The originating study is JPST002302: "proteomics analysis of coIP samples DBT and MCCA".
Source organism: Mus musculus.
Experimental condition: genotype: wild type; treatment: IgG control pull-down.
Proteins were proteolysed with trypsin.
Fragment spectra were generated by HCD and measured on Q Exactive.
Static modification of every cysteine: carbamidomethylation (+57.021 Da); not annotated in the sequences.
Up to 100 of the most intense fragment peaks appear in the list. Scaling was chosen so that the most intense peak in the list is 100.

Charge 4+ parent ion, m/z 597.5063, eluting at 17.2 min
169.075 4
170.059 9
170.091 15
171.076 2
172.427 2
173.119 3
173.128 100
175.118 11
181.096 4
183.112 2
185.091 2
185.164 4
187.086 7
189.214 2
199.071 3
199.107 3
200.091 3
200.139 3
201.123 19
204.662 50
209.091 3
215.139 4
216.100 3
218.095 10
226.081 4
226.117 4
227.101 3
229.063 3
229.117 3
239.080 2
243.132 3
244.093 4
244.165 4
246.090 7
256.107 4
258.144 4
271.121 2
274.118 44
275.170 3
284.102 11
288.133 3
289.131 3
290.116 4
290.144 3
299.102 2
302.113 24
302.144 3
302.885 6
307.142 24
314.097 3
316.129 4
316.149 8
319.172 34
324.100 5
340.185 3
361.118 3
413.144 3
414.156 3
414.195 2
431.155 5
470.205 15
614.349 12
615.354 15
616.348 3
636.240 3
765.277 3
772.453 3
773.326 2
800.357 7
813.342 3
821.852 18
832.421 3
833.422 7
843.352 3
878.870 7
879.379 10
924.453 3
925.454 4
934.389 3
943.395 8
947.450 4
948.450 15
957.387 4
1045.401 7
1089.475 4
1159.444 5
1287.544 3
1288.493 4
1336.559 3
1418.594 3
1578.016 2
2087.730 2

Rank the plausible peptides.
{"SLDWENPTEREDDSDKYCK": "high"}

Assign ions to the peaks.
a2 173.128
b2-H2O 183.112
b2 201.123
y2-H2O 289.131
y2-NH3 290.116
y2 307.142
b3 316.149
internal DWE-H2O 413.144
internal DWE 431.155
y3 470.205
y12^2 773.326
y6 800.357
y13-NH3^2 813.342
y13^2 821.852
y14^2 878.870
y14^2 iso1 879.379
y15-H2O^2 934.389
y15^2 943.395
y9 1159.444

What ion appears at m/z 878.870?
m/z 878.870 is assigned as y14^2, that is, the last 14 residues (NPTEREDDSDKYCK), charge 2+.

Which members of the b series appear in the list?
b2 and b3.

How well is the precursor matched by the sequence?
Calculated m/z 597.5078 implies an error of -2.4 ppm.

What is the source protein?
Glycogen debranching enzyme (Agl, F8VPN4), residues 64 to 82.